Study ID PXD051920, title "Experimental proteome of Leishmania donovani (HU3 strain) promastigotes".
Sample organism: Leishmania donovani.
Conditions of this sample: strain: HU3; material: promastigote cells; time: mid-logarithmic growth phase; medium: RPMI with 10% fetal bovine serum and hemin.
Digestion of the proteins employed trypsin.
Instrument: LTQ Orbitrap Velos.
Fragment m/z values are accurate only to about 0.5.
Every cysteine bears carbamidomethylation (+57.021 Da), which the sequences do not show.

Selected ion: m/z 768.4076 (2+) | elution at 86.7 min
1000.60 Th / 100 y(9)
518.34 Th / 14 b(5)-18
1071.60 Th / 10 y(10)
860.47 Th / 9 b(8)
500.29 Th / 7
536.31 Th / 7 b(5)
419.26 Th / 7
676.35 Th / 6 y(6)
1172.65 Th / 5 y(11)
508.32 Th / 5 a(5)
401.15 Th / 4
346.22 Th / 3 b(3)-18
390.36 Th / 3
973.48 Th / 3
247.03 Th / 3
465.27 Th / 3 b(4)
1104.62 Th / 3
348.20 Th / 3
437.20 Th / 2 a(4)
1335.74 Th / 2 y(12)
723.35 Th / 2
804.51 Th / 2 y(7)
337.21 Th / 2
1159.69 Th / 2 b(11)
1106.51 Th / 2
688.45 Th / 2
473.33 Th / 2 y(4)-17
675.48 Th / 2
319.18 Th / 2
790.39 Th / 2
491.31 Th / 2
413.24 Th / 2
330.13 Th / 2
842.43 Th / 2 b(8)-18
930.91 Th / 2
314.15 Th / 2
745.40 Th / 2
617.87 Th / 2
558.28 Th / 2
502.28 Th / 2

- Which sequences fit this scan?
    VTYTAPVQGEITEK [secure, 99%]

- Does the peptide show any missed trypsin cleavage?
  There are none.

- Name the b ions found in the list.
  b4, b5, b8 and b11.

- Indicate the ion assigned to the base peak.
  The peak at m/z 1000.60 is y(9): the last 9 residues (PVQGEITEK), charge 1+.

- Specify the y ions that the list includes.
  y6, y7, y9, y10, y11 and y12.